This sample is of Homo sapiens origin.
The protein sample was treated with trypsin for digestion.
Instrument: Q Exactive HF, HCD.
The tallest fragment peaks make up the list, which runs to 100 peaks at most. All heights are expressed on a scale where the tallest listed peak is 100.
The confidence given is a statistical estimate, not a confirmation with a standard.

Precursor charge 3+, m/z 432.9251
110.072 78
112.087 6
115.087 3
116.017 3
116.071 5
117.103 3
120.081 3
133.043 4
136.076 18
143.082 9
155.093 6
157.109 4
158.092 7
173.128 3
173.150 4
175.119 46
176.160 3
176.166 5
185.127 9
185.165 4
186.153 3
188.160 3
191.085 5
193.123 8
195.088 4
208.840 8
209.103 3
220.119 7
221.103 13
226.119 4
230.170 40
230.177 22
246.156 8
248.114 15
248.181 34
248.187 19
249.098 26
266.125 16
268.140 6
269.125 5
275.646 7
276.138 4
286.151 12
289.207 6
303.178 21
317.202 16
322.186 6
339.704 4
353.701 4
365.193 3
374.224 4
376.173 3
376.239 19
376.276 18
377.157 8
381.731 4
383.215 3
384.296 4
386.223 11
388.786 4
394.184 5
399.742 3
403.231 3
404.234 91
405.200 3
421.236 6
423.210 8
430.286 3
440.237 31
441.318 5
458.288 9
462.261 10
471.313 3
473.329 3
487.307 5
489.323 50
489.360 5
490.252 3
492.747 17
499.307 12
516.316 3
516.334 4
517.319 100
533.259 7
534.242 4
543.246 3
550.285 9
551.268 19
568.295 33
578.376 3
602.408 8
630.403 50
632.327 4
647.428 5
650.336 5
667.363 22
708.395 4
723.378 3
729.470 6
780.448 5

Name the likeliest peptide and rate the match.
(tmt)-SSILVQHQR (0.99)

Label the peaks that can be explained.
110.072 [imm(H)], 112.087 [imm(R-17)], 157.109 [y1-18], 158.092 [y1-17], 175.119 [y1], 230.170 [whole tag], 266.125 [int(QH)], 276.138 [y4-17^2], 286.151 [y2-17], 289.207 [a1], 303.178 [y2], 317.202 [b1], 365.193 [int(VQH)], 376.239 [a2], 386.223 [b2-18], 394.184 [int(QHQ)], 404.234 [b2], 423.210 [y3-17], 440.237 [y3], 489.323 [a3], 499.307 [b3-18], 517.319 [b3], 550.285 [y4-18], 551.268 [y4-17], 568.295 [y4], 602.408 [a4], 630.403 [b4], 650.336 [y5-17], 667.363 [y5], 729.470 [b5], 780.448 [y6]